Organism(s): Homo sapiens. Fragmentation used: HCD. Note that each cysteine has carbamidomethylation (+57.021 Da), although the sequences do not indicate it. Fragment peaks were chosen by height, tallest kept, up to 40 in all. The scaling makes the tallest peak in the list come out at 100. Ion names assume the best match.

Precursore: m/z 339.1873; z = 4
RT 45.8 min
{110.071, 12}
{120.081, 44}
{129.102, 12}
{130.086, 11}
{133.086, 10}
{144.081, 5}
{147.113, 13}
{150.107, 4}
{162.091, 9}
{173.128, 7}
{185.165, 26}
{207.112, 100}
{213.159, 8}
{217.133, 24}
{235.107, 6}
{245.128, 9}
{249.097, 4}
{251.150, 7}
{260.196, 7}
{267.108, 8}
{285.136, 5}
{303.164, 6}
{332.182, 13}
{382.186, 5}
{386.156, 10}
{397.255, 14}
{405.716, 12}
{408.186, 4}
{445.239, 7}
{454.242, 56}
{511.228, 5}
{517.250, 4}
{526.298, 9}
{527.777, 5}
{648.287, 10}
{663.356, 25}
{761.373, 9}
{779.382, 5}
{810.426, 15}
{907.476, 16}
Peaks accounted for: {"y1": 147.113, "y2": 260.196, "y3": 397.255, "y4": 526.298, "y5": 663.356, "y5(2+)": 332.182, "y6": 810.426, "y6(2+)": 405.716, "y7": 907.476, "y7(2+)": 454.242, "y7(3+)": 303.164, "y8(2+)": 527.777, "b2": 213.159, "y1-H2O": 129.102, "y1-NH3": 130.086, "y7-H2O(2+)": 445.239, "a2": 185.165, "internal-SF-CO": 207.112, "internal-FP-CO": 217.133, "internal-SF": 235.107, "internal-FP": 245.128, "internal-HE-H2O": 249.097, "internal-HL": 251.150, "internal-HE": 267.108, "internal-FH": 285.136, "internal-PFH": 382.186, "internal-PFHE": 511.228, "internal-HEHL": 517.250, "internal-PFHEH": 648.287, "internal-PFHEHL": 761.373, "Imm-H": 110.071, "Imm-F": 120.081}
What it could be:
1) VLSFPFHEHLK (prob. 0.99)
Modified residues: none; Formula: C66H96N16O15; Monoisotopic mass: 1352.7241 Da; Precursor mass error: -3.0 ppm; Cleavages seen: 9 of 10; Organism: Homo sapiens; Neutral mass: 1352.720 Da